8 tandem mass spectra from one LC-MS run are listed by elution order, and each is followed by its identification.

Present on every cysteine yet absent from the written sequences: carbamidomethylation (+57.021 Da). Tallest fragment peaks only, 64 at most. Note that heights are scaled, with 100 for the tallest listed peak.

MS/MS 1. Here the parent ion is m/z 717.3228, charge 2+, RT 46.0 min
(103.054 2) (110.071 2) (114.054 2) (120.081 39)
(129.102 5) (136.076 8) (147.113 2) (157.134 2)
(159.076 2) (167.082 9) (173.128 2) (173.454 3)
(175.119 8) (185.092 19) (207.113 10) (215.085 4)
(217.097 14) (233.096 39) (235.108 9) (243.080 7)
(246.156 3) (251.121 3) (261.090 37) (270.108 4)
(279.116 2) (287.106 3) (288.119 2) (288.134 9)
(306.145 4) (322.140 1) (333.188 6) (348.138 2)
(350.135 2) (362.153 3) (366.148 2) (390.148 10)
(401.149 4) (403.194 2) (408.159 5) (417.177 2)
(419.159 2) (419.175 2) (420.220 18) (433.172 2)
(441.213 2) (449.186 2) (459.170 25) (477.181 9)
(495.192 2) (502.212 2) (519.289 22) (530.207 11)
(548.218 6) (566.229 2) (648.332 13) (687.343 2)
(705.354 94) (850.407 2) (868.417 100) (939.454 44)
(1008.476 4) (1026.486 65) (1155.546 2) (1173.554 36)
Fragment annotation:
175.119: y1 +R
246.156: y2 +A
333.188: y3 +S
420.220: y4 +S
519.289: y5 +V
648.332: y6 +E
705.354: y7 +G
868.417: y8 +Y
939.454: y9 +A
1026.486: y10 +S
1173.554: y11 +F
261.090: b2 +EM
408.159: b3 +F
495.192: b4 +S
566.229: b5 +A
403.194: y4-NH3
687.343: y7-H2O
850.407: y8-H2O
1008.476: y10-H2O
1155.546: y11-H2O
243.080: b2-H2O
390.148: b3-H2O
477.181: b4-H2O
548.218: b5-H2O
233.096: a2
159.076: internal SA
207.113: internal FS-CO
217.097: internal FS-H2O
235.108: internal FS
251.121: internal MF-CO
279.116: internal MF
288.134: internal FSA-H2O
306.145: internal FSA
322.140: internal SAY
348.138: internal MFS-H2O
350.135: internal YGE
366.148: internal MFS
120.081: imm. F
136.076: imm. Y
What it could be:
#1 EMFSAYGEVSSAR [99%]

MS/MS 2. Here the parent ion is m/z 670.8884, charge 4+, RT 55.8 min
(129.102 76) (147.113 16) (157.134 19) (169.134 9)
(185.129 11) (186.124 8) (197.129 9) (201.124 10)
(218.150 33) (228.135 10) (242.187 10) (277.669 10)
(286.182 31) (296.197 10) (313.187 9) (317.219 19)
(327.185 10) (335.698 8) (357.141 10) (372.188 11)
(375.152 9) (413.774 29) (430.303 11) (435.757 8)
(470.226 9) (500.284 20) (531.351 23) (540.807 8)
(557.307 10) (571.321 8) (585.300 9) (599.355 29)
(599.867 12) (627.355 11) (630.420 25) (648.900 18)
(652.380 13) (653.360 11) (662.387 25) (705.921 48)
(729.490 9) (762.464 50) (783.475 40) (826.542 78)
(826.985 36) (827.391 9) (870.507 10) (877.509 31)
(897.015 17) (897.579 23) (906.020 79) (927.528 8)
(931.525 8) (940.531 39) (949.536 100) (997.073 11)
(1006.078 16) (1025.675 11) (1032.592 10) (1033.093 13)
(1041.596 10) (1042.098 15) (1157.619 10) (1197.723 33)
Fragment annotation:
147.113: y1 +K
218.150: y2 +A
317.219: y3 +V
430.303: y4 +L
531.351: y5 +T
630.420: y6 +V
729.490: y7 +V
826.542: y8 +P
413.774: y8(2+)
897.579: y9 +A
1025.675: y10 +K
1197.723: y12 +GD
648.900: y13(2+) +V
705.921: y14(2+) +N
762.464: y15(2+) +I
826.985: y16(2+) +E
877.509: y17(2+) +T
906.020: y18(2+) +G
949.536: y19(2+) +S
1006.078: y20(2+) +L
1041.596: y21(2+) +A
242.187: b2 +LK
500.284: b5 +GNS
599.355: b6 +V
335.698: b7(2+) +A
783.475: b8 +L
870.507: b9 +S
435.757: b9(2+)
927.528: b10 +G
1157.619: b12 +TE
129.102: y1-H2O
201.124: y2-NH3
897.015: y18-H2O(2+)
940.531: y19-H2O(2+)
997.073: y20-H2O(2+)
1032.592: y21-H2O(2+)
652.380: b7-H2O
653.360: b7-NH3
327.185: b7-NH3(2+)
157.134: internal AL-CO
169.134: internal PV-CO
185.129: internal AL
186.124: internal KG
197.129: internal PV
228.135: internal IN
296.197: internal PVV
372.188: internal NSVA
375.152: internal SGTE
1033.093: y21-H2O(2+) M+1
1042.098: y21(2+) M+1
What it could be:
#1 LKGNSVALSGTEINVGDKAPVVTLVAK [99%]

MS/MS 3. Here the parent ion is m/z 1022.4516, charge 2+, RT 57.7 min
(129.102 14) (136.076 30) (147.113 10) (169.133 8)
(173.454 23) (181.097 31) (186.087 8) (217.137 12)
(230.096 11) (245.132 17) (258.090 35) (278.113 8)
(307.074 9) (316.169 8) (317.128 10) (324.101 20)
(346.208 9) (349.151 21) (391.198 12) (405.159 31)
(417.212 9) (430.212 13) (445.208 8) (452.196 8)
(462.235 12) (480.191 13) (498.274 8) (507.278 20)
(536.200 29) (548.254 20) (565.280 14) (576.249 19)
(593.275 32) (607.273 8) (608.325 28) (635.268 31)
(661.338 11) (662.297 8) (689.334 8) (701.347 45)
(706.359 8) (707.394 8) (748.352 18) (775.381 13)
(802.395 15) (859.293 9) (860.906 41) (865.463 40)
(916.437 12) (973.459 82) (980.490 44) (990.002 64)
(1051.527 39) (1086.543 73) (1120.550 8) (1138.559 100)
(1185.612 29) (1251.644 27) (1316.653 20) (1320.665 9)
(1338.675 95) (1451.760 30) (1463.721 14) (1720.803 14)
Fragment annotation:
147.113: y1 +K
346.208: y3 +QA
701.347: y6 +PEE
802.395: y7 +T
916.437: y8 +N
973.459: y9 +G
1086.543: y10 +I
1185.612: y11 +V
1316.653: y12 +M
1463.721: y13 +F
1720.803: y15 +PC
860.906: y15(2+)
324.101: b2 +YC
859.293: b6
129.102: y1-H2O
405.159: internal PCF
536.200: internal PCFM
635.268: internal PCFMV
748.352: internal PCFMVI
136.076: imm. Y
What it could be:
#1 YCPCFMVIGNTPEEQAK [99%]
Looks chimeric with: LMANYISISADGTVTGTTTK [z=2] - b2 245.132, b3 316.169, b4 430.212, y5 507.278, b5 593.275, y6 608.325, b6 706.359, y7 707.394, y9 865.463, y10 980.490, y11 1051.527, y12 1138.559, y13 1251.644, y14 1338.675, y15 1451.760

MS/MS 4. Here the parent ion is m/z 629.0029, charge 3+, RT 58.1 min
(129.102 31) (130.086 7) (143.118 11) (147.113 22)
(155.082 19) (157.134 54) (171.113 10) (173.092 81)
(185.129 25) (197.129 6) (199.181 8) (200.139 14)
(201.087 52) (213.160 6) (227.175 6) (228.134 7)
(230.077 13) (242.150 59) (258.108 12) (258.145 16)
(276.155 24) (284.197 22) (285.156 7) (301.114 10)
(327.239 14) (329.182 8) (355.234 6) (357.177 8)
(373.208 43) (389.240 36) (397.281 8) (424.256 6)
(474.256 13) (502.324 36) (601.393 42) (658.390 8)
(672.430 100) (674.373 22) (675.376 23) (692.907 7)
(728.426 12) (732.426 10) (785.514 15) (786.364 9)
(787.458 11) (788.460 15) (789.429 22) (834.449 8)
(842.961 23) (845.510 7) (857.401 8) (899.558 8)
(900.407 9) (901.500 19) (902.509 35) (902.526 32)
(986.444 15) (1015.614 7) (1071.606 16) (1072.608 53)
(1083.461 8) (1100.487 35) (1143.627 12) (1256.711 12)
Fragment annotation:
147.113: y1 +K
276.155: y2 +E
389.240: y3 +L
502.324: y4 +I
601.393: y5 +V
672.430: y6 +A
785.514: y7 +I
899.558: y8 +N
1143.627: y10 +DE
1256.711: y11 +L
692.907: y12(2+) +K
728.426: y13(2+) +A
842.961: y15(2+) +ND
201.087: b2 +AE
857.401: b8
986.444: b9 +E
1100.487: b10 +N
129.102: y1-H2O
130.086: y1-NH3
258.145: y2-H2O
834.449: y15-NH3(2+)
1083.461: b10-NH3
173.092: a2
143.118: internal AV-CO
157.134: internal IA-CO
171.113: internal AV
185.129: internal IA
199.181: internal IL-CO
200.139: internal AK
213.160: internal VI
227.175: internal IL
228.134: internal NI
230.077: internal ND
284.197: internal IAV
301.114: internal NDA
357.177: internal ENI
397.281: internal IAVI
What it could be:
#1 AENDAKLDENIAVILEK [99%]
Looks chimeric with: GALIGINSAILSK [z=2] - b3 242.150, b4 355.234, y7 732.426, y8 845.510, y9 902.526, y10 1015.614

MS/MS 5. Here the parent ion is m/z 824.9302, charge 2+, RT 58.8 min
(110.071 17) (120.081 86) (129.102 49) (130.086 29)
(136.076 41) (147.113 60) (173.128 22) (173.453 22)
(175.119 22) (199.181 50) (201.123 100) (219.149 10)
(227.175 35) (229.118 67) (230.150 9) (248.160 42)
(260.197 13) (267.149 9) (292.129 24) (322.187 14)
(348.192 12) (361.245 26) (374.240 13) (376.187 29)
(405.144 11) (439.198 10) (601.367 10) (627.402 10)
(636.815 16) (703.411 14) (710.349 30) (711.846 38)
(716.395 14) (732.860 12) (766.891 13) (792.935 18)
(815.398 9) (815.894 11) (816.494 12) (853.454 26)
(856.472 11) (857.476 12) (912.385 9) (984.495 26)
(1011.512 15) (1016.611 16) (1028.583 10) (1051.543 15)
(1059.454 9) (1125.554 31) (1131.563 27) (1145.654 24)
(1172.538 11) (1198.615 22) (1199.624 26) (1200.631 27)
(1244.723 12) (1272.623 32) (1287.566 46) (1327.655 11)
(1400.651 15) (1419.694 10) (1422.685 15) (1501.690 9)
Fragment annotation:
147.113: y1 +K
260.197: y2 +L
374.240: y3 +N
601.367: y5 +NI
716.395: y6 +D
853.454: y7 +H
984.495: y8 +M
1131.563: y9 +F
1422.685: y11 +YQ
711.846: y11(2+)
227.175: b2 +LI
129.102: y1-H2O
130.086: y1-NH3
199.181: a2
439.198: internal YQF
110.071: imm. H
120.081: imm. F
136.076: imm. Y
What it could be:
#1 LIYQFMHDNINLK [99%]

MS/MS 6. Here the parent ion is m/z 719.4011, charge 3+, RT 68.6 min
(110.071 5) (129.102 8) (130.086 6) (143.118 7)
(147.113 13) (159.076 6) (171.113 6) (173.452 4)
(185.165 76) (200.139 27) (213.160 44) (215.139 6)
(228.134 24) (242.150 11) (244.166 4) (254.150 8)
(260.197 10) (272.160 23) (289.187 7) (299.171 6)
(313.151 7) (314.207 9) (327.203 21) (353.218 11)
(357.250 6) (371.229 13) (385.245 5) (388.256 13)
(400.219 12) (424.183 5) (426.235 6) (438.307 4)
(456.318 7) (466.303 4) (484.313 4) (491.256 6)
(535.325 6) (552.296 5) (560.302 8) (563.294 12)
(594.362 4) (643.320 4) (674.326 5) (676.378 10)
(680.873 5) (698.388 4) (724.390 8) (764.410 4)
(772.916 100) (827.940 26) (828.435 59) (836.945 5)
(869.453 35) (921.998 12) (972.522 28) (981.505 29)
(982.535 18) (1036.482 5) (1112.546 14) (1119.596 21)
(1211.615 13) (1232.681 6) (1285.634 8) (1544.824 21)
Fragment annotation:
147.113: y1 +K
260.197: y2 +I
388.256: y4 +GA
535.325: y5 +F
698.388: y6 +Y
869.453: y8 +GN
982.535: y9 +I
1119.596: y10 +H
560.302: y10(2+)
1232.681: y11 +L
680.873: y13(2+) +GA
724.390: y14(2+) +S
1544.824: y15 +P
772.916: y15(2+)
836.945: y16(2+) +Q
921.998: y18(2+) +GI
972.522: y19(2+) +T
213.160: b2 +VL
314.207: b3 +T
371.229: b4 +G
484.313: b5 +I
129.102: y1-H2O
130.086: y1-NH3
764.410: y15-NH3(2+)
827.940: y16-H2O(2+)
828.435: y16-NH3(2+)
353.218: b4-H2O
466.303: b5-H2O
594.362: b6-H2O
185.165: a2
456.318: a5
143.118: internal GI-CO
159.076: internal TG
171.113: internal GI
215.139: internal LT
242.150: internal IQ
254.150: internal LTG-H2O
272.160: internal LTG
299.171: internal GIQ
313.151: internal QPS
385.245: internal LTGI
400.219: internal TGIQ
426.235: internal IQPS
563.294: internal PSGALH
110.071: imm. H
What it could be:
#1 VLTGIQPSGALHIGNYFGAIK [99%]
Looks chimeric with: NIVMPFDAYLQK [z=2] - b2 228.134, b3 327.203, y8 981.505, y9 1112.546, y10 1211.615

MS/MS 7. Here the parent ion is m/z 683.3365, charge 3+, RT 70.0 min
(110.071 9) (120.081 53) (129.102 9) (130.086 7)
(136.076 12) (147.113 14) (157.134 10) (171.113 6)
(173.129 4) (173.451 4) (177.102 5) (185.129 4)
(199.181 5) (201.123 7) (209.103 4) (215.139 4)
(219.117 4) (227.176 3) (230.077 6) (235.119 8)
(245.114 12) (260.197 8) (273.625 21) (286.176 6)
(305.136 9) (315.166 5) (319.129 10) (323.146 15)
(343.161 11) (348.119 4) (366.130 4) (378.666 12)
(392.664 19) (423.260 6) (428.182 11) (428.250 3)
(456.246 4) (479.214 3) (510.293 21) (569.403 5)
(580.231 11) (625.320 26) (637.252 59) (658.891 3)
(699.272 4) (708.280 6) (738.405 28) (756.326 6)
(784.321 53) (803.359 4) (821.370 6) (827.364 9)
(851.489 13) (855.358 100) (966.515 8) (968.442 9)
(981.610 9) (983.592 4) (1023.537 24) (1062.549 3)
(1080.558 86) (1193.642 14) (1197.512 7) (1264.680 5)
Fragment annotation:
147.113: y1 +K
260.197: y2 +I
423.260: y3 +Y
510.293: y4 +S
625.320: y5 +D
738.405: y6 +L
851.489: y7 +L
966.515: y8 +D
1023.537: y9 +G
1080.558: y10 +G
1193.642: y11 +I
1264.680: y12 +A
209.103: b2 +HA
323.146: b3 +N
580.231: b5 +PC
637.252: b6 +G
319.129: b6(2+)
784.321: b7 +F
392.664: b7(2+)
855.358: b8 +A
428.182: b8(2+)
968.442: b9 +I
1197.512: b12 +GGD
129.102: y1-H2O
130.086: y1-NH3
1062.549: y10-H2O
305.136: b3-H2O
756.326: a7
827.364: a8
157.134: internal AI-CO
171.113: internal IG
185.129: internal AI
199.181: internal LL-CO
227.176: internal LL
230.077: internal GGD
343.161: internal IGGD
348.119: internal DSY-H2O
366.130: internal DSY
479.214: internal LDSY
110.071: imm. H
120.081: imm. F
136.076: imm. Y
What it could be:
#1 HANPCGFAIGGDLLDSYIK [99%]

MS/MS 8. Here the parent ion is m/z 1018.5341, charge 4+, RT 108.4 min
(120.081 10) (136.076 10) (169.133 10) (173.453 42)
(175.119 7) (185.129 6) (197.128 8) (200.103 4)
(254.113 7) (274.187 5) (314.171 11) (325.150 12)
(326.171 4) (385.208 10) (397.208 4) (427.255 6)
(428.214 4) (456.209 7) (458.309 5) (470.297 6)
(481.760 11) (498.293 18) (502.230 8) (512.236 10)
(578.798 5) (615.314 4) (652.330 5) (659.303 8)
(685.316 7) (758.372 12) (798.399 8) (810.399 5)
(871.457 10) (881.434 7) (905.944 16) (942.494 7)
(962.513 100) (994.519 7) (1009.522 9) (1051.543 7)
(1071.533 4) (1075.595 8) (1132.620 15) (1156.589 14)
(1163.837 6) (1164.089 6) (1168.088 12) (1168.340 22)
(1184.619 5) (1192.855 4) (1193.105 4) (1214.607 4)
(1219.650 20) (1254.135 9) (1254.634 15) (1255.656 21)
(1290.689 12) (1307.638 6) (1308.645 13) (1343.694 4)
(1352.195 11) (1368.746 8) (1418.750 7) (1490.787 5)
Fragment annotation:
175.119: y1 +R
274.187: y2 +V
458.309: y4 +AI
962.513: y8
481.760: y8(2+)
1075.595: y9 +I
1132.620: y10 +G
1219.650: y11 +S
1290.689: y12 +A
1418.750: y13 +Q
1254.135: y25(2+)
1352.195: y27(2+) +PV
185.129: b2 +LA
314.171: b3 +E
427.255: b4 +L
498.293: b5 +A
1009.522: b10
1156.589: b11 +F
1255.656: b12 +V
1368.746: b13 +I
1343.694: y27-NH3(2+)
470.297: a5
169.133: internal PV-CO
197.128: internal PV
200.103: internal AQ
326.171: internal PVE
385.208: internal AELA
397.208: internal APVE
456.209: internal PDSGV
512.236: internal PVEAD
659.303: internal PVEADF
120.081: imm. F
136.076: imm. Y
1254.634: y25(2+) M+1
What it could be:
#1 LAELAPVEADFVIPVPDSGVSAALGYAQASGIPFEMAIVR [90%]

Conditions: Species listed for the study: Sulfurospirillum multivorans and Sulfurospirillum cavolei NBRC 109482. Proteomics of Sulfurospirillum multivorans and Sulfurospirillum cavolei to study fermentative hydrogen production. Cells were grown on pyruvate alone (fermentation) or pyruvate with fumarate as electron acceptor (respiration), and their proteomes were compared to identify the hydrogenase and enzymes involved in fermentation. Sample conditions: material: cells; extract: crude extract, short SDS gel cleanup. The digest was prepared with trypsin. Instrument: Orbitrap Fusion (fragmentation by HCD).